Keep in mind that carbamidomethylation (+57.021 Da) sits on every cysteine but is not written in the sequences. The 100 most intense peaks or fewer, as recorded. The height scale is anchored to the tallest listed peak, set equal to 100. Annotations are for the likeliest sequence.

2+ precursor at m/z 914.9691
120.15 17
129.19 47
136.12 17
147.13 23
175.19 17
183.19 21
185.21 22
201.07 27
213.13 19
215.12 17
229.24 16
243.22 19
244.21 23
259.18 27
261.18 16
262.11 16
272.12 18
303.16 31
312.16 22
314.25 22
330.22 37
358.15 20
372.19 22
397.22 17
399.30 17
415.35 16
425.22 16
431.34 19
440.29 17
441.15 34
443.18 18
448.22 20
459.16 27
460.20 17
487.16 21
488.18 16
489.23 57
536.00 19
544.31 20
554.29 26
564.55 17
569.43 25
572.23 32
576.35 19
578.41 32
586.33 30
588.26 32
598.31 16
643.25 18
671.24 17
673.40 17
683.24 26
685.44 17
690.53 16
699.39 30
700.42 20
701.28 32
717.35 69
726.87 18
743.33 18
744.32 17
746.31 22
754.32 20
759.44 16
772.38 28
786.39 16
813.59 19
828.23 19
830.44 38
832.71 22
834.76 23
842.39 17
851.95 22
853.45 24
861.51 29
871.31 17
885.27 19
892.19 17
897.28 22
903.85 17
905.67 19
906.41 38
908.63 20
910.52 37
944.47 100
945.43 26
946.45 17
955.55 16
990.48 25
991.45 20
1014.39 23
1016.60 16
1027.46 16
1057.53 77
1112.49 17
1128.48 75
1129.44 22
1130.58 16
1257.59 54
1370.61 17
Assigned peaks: 175.19 is y1 +R; 303.16 is y3 +AG; 489.23 is y5 +SV; 588.26 is y6 +V; 717.35 is y7 +E; 830.44 is y8 +I; 944.47 is y9 +N; 1057.53 is y10 +L; 1128.48 is y11 +A; 1257.59 is y12 +E; 1370.61 is y13 +L; 201.07 is b2 +EA; 330.22 is b3 +E; 459.16 is b4 +E; 572.23 is b5 +L; 701.28 is b6 +E; 772.38 is b7 +A; 1112.49 is b10 +LNI; 215.12 is y2-NH3; 699.39 is y7-H2O; 312.16 is b3-H2O; 441.15 is b4-H2O; 554.29 is b5-H2O; 683.24 is b6-H2O; 754.32 is b7-H2O; 544.31 is a5; 906.41 is parent-H2O++; 945.43 is y9 isotope; 1129.44 is y11 isotope
Call: EAEELEALNIEVSVAGR - firm, 99%
Calculated mass: 1827.9214 Da; Mass error: +1.2 ppm; Bond coverage: 13 of 16; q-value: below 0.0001; Measured neutral mass: 1827.924 Da

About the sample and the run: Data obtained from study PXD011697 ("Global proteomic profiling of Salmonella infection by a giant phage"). Organism of origin: Salmonella phage SPN3US. Sample details: material: cells; medium: M9CA medium with glucose. The proteins had been digested by trypsin. Spectra from Orbitrap Fusion Lumos. Expect fragment mass errors of up to 0.5 m/z.